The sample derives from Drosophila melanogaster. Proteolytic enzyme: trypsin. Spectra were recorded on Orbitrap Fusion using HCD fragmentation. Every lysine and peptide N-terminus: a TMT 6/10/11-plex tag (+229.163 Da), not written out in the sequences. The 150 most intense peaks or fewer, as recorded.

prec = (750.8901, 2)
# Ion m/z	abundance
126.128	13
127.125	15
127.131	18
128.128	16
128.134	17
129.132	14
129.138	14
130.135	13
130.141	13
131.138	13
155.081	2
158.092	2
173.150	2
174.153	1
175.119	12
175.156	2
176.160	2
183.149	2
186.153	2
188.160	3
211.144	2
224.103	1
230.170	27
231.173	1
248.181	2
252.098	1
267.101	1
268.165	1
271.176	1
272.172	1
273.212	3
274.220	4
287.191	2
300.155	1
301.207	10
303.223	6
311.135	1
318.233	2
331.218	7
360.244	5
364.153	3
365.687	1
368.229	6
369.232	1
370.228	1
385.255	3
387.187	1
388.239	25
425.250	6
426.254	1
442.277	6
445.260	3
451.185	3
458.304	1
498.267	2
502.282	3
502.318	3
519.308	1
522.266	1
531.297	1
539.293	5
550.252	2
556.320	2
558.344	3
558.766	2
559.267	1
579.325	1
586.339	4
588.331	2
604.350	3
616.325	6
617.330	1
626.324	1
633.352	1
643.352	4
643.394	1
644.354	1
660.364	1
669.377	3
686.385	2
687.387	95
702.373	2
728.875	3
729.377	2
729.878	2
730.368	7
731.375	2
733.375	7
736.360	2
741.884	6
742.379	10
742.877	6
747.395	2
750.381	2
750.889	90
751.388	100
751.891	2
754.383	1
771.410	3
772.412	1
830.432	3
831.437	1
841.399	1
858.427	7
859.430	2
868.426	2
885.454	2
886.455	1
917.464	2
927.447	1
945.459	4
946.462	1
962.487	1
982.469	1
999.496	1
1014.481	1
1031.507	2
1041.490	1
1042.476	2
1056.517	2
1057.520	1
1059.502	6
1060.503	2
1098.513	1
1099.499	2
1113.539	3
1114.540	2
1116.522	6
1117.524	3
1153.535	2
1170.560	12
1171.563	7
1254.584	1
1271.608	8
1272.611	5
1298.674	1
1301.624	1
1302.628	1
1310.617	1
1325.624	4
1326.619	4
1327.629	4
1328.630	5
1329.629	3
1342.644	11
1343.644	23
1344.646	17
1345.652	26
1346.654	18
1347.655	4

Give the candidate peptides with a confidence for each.
TGGGNNQSNGPLR
Reliability: 99%

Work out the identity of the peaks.
  126.128 reporter
  127.125 reporter
  127.131 reporter
  128.128 reporter
  128.134 reporter
  129.132 reporter
  129.138 reporter
  130.135 reporter
  130.141 reporter
  131.138 reporter
  158.092 y1-NH3
  175.119 y1
  230.170 whole tag
  231.173 whole tag iso1
  268.165 internal GPL
  271.176 y2-NH3
  303.223 a1
  331.218 b1
  360.244 a2
  368.229 y3-NH3
  369.232 y3-NH3 iso1
  370.228 b2-H2O
  385.255 y3
  388.239 b2
  425.250 y4-NH3
  426.254 y4-NH3 iso1
  442.277 y4
  445.260 b3
  502.282 b4
  539.293 y5-NH3
  556.320 y5
  588.331 a5
  616.325 b5
  617.330 b5 iso1
  626.324 y6-NH3
  643.352 y6
  644.354 y6 iso1
  702.373 a6
  730.368 b6
  731.375 b6 iso1
  741.884 prec-H2O++
  742.379 prec-NH3++
  742.877 prec-NH3++ iso1
  750.889 prec++
  751.388 prec++ iso1
  751.891 prec++ iso2
  754.383 y7-NH3
  771.410 y7
  772.412 y7 iso1
  830.432 a7
  831.437 a7 iso1
  841.399 b7-NH3
  858.427 b7
  859.430 b7 iso1
  868.426 y8-NH3
  885.454 y8
  886.455 y8 iso1
  917.464 a8
  927.447 b8-H2O
  945.459 b8
  946.462 b8 iso1
  982.469 y9-NH3
  999.496 y9
  1031.507 a9
  1041.490 b9-H2O
  1042.476 b9-NH3
  1056.517 y10
  1057.520 y10 iso1
  1059.502 b9
  1060.503 b9 iso1
  1098.513 b10-H2O
  1099.499 b10-NH3
  1113.539 y11
  1114.540 y11 iso1
  1116.522 b10
  1117.524 b10 iso1
  1153.535 y12-NH3
  1170.560 y12
  1171.563 y12 iso1

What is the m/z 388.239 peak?
At m/z 388.239: b2, corresponding to the first 2 residues (TG), charge 1+.

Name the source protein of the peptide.
Rasputin (rin, Q9NH72), residues 663 to 675.

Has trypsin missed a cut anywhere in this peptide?
No missed cleavages.